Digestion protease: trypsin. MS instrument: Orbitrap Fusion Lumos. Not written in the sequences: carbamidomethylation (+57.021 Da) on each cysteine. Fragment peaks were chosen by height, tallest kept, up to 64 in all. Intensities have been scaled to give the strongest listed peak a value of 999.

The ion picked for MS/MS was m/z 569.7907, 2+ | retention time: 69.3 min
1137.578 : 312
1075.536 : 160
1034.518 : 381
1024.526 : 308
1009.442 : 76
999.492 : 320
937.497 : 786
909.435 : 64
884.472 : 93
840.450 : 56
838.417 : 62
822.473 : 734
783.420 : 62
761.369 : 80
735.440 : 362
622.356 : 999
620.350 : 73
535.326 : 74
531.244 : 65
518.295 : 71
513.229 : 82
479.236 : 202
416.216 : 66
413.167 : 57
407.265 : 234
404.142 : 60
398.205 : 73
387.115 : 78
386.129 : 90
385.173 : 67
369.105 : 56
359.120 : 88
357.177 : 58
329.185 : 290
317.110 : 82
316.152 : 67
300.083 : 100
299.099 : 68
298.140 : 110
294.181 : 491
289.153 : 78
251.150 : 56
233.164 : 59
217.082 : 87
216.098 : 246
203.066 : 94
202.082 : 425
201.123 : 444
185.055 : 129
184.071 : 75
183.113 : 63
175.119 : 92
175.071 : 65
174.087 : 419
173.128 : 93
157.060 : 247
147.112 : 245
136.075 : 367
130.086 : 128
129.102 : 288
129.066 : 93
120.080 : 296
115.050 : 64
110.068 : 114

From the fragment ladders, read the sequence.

The neutral mass of the precursor (m/z 569.7907, 2+) is 1137.567 Da.

y series, read from the C-terminus, starting from water plus a proton (19.018):
y1 147.112: +128.094 = K
y2 294.181: +147.069 = F
y3 407.265: +113.084 = L/I
y4 535.326: +128.061 = Q
y5 622.356: +87.030 = S
y6 735.440: +113.084 = L/I
y7 822.473: +87.033 = S
y8 937.497: +115.024 = D
y9 1024.526: +87.029 = S
Subtracting the last y ion from MH+: 114.05 = N

Reading from the N-terminal end, the b series starts at a proton (1.007):
b2 202.082: +201.075 = a gap that fits N + S (order open)
b3 317.110: +115.028 = D
b4 404.142: +87.032 = S

The peptide NSDSISQIFK is the match, with a theoretical mass of 1137.567 Da. Telling L from I takes more than these masses.

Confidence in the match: 0.99
Fragment matches: [(622.356, "y5"), (937.497, "y8"), (822.473, "y7"), (294.181, "y2"), (201.123, "SI internal"), (202.082, "b2"), (174.087, "a2"), (735.440, "y6"), (1024.526, "y9"), (120.080, "immonium F"), (329.185, "ISQ internal"), (129.102, "y1-H2O"), (216.098, "SQ internal"), (147.112, "y1"), (407.265, "y3"), (185.055, "b2-NH3"), (130.086, "y1-NH3"), (298.140, "DSI-H2O internal"), (300.083, "b3-NH3"), (203.066, "SD internal"), (173.128, "SI-CO internal"), (386.129, "b4-H2O"), (317.110, "b3"), (387.115, "b4-NH3"), (184.071, "b2-H2O"), (535.326, "y4"), (518.295, "y4-NH3"), (299.099, "b3-H2O"), (316.152, "DSI internal"), (416.216, "SISQ internal"), (175.071, "SD-CO internal"), (183.113, "SI-H2O internal"), (404.142, "b4")]